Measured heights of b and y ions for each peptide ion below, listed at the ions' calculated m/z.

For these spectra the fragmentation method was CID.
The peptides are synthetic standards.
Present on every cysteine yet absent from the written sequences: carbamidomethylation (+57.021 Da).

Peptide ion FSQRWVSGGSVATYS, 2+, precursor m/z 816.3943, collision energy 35
269.113/85 y2
363.166/34 b3
370.161/102 y3
441.198/135 y4
446.227/17 b7 2+
503.249/34 b9 2+
519.267/135 b4
540.266/85 y5
596.299/356 b11 2+
627.298/102 y6
631.817/169 b12 2+
635.315/34 y12 2+
682.341/390 b13 2+
684.320/119 y7
699.344/169 y13 2+
705.347/406 b5
741.341/339 y8
742.860/85 y14 2+
763.873/999 b14 2+
804.415/610 b6
828.373/135 y9
891.447/220 b7
927.442/68 y10
948.469/102 b8
1005.490/406 b9
1092.522/135 b10
1113.521/68 y11
1191.591/508 b11
1262.628/406 b12
1269.622/34 y12
1363.675/169 b13
1397.681/68 y13

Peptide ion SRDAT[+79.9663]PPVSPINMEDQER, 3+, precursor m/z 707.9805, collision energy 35
244.140/10 b2
304.162/30 y2
338.648/20 y5 2+
354.639/40 b6 2+
403.166/60 b7 2+
404.169/40 y6 2+
430.204/20 b4
432.220/60 y3
452.700/40 b8 2+
461.190/60 y7 2+
496.216/180 b9 2+
517.732/30 y8 2+
544.742/50 b10 2+
547.247/110 y4
566.259/789 y9 2+
601.284/150 b11 2+
609.775/999 y10 2+
611.219/440 b5
658.306/330 b12 2+
659.309/180 y11 2+
676.290/579 y5
723.826/120 b13 2+
756.362/829 y13 2+
788.347/40 b14 2+
807.330/170 y6
845.861/40 b15 2+
846.869/50 y14 2+
882.387/20 y15 2+
904.392/320 b8
909.890/50 b16 2+
921.373/230 y7
974.411/130 b17 2+
991.424/250 b9
1034.457/40 y8
1131.510/170 y9
1201.561/40 b11
1218.542/90 y10

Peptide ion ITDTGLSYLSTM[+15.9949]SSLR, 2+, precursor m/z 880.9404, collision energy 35
288.203/20 y2
330.166/10 b3
375.235/50 y3
431.214/30 b4
462.267/160 y4
488.235/70 b5
601.319/150 b6
609.302/130 y5
637.326/10 y11 2+
688.351/80 b7
710.350/310 y6
716.361/50 y13 2+
773.875/70 y14 2+
797.382/999 y7
824.398/40 y15 2+
851.415/210 b8
910.466/619 y8
964.499/290 b9
1051.531/60 b10
1073.530/500 y9
1152.578/20 b11
1160.562/769 y10
1273.646/100 y11
1299.614/60 b12
1330.667/130 y12
1386.646/30 b13
1431.715/40 y13
1473.678/20 b14
1546.742/30 y14
1586.762/30 b15

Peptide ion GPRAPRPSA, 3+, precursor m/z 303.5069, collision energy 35
90.055/20 y1
177.087/10 y2
191.614/40 b4 2+
240.140/50 b5 2+
264.150/110 y5 2+
274.140/220 y3
311.183/10 b3
318.190/320 b6 2+
366.717/60 b7 2+
377.720/60 y7 2+
382.220/30 b4
410.233/999 b8 2+
426.246/20 y8 2+
430.241/30 y4
527.294/40 y5

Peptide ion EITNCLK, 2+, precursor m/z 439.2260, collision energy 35
147.113/300 y1
243.134/100 b2
260.197/250 y2
318.163/999 y5 2+
420.228/500 y3
534.270/799 y4
618.255/300 b5
635.318/749 y5

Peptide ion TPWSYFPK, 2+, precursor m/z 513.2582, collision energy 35
199.108/90 b2
244.166/120 y2
385.187/60 b3
391.234/80 y3
414.208/200 y6 2+
462.734/999 y7 2+
472.219/20 b4
554.297/110 y4
635.282/20 b5
641.329/290 y5
782.351/60 b6
827.409/390 y6
924.461/30 y7

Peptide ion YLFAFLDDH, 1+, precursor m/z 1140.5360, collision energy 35
386.131/190 y3
424.223/150 b3
495.260/260 b4
499.215/450 y4
642.329/649 b5
646.283/789 y5
717.320/769 y6
755.413/719 b6
864.389/829 y7
870.440/649 b7
977.473/130 y8
985.467/999 b8

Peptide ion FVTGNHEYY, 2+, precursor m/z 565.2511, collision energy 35
182.081/250 y1
247.144/280 b2
306.127/10 y4 2+
328.661/20 b6 2+
345.145/100 y2
348.192/80 b3
363.148/10 y5 2+
405.213/30 b4
442.183/260 y7 2+
474.187/320 y3
491.717/20 y8 2+
519.256/30 b5
611.246/60 y4
656.315/30 b6
725.289/50 y5
782.310/150 y6
785.358/100 b7
883.358/999 y7
948.421/569 b8
982.427/20 y8

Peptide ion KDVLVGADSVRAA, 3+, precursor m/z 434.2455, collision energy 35
159.100/20 y3 2+
161.092/50 y2
208.634/20 y4 2+
228.644/20 b4 2+
244.129/130 b2
252.150/200 y5 2+
278.179/120 b5 2+
306.689/220 b6 2+
309.664/400 y6 2+
317.193/679 y3
342.208/929 b7 2+
343.198/110 b3
345.182/90 y7 2+
373.693/440 y8 2+
399.721/350 b8 2+
416.262/789 y4
423.227/549 y9 2+
443.237/649 b9 2+
456.282/390 b4
479.769/90 y10 2+
492.772/210 b10 2+
503.294/470 y5
529.304/60 y11 2+
555.350/999 b5
570.822/410 b11 2+
586.817/130 y12 2+
606.341/519 b12 2+
612.372/689 b6
618.321/579 y6
683.409/330 b7
689.358/20 y7
746.379/60 y8
798.436/90 b8
885.468/30 b9